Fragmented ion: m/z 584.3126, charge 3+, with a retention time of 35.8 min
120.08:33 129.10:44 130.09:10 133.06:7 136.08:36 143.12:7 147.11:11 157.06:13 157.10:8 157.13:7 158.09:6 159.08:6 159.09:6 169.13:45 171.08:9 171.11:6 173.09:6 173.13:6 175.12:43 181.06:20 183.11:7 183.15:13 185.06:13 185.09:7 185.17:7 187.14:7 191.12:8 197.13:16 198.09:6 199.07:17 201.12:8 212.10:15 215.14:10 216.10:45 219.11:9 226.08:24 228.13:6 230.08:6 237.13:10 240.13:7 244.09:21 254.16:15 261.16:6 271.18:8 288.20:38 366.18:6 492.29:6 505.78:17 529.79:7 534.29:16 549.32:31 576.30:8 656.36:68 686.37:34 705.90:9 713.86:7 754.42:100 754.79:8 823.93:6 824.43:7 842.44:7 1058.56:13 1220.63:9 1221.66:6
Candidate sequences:
  NEPVPRPGPNIYELR [90%]
Theoretical neutral mass: 1749.9162 Da | Precursor mass error: -0.1 ppm | Explained intensity: 50% | Bond coverage: 6 of 14 | Protein match: Protein NipSnap homolog 2 (Nipsnap2, O55126) | Species: Mus musculus
Fragment ions: imm(Y) 136.08; y1-NH3 158.09; int(PV-CO) 169.13; y1 175.12; int(PV) 197.13; int(PN) 212.10; a2 216.10; b2-H2O 226.08; int(NI) 228.13; b2 244.09; int(PR) 254.16; y2-NH3 271.18; y2 288.20; int(PGPN) 366.18; y11++ 656.36; y12++ 705.90; y13++ 754.42; y9 1058.56

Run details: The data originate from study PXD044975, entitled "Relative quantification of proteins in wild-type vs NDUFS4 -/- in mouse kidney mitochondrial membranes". The biological material was derived from Mus musculus. Conditions of this sample: material: kidney mitochondrial membranes; genotype: wild type; health: healthy; time: age 4-5 weeks. Digested with trypsin. Recorded with HCD fragmentation (instrument: Q Exactive HF).